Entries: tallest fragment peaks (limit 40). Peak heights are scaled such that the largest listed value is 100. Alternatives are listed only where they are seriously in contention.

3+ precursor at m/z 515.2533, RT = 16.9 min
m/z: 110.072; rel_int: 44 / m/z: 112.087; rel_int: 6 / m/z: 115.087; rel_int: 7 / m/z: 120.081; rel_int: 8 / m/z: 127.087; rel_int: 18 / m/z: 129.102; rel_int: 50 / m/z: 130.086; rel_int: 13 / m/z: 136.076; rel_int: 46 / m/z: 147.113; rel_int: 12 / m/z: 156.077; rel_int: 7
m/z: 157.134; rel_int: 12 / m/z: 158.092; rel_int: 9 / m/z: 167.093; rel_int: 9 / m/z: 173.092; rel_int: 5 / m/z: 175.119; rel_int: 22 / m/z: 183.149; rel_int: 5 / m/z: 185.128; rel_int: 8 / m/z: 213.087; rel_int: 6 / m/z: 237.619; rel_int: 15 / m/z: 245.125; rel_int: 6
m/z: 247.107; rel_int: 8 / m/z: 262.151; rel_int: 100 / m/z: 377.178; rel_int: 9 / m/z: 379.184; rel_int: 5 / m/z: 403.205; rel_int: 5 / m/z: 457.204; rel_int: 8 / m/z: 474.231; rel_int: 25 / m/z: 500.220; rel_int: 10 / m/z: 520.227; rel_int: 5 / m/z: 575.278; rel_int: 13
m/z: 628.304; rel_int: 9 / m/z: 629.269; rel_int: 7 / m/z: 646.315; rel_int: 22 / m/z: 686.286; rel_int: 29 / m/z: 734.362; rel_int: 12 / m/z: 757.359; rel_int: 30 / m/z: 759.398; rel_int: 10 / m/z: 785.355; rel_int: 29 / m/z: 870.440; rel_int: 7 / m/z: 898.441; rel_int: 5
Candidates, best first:
1. N[Deamidated]NRNEGVLATPDSR (prob. 50%)
2. NNRN[Deamidated]EGVLATPDSR (prob. 30%)
3. NN[Deamidated]RNEGVLATPDSR (prob. 20%)
These differ only in where the modification sits.
Observed mass: 1542.738 Da
Marked peaks (first sequence): {"y2": 262.151, "a7": 757.359, "b7": 785.355, "b6": 686.286, "y4": 474.231, "y1": 175.119, "y6": 646.315, "y4++": 237.619, "y5": 575.278, "LA-CO internal": 157.134, "b4": 500.220, "y7": 759.398, "y6-H2O": 628.304, "y1-NH3": 158.092, "y3": 377.178, "LA internal": 185.128, "y4-NH3": 457.204, "a8": 870.440, "b5": 629.269, "PD internal": 213.087, "y2-NH3": 245.125, "imm R-NH3": 112.087, "AT internal": 173.092, "b8": 898.441}

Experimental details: Cleaved with trypsin. Tandem mass spectra were obtained by HCD.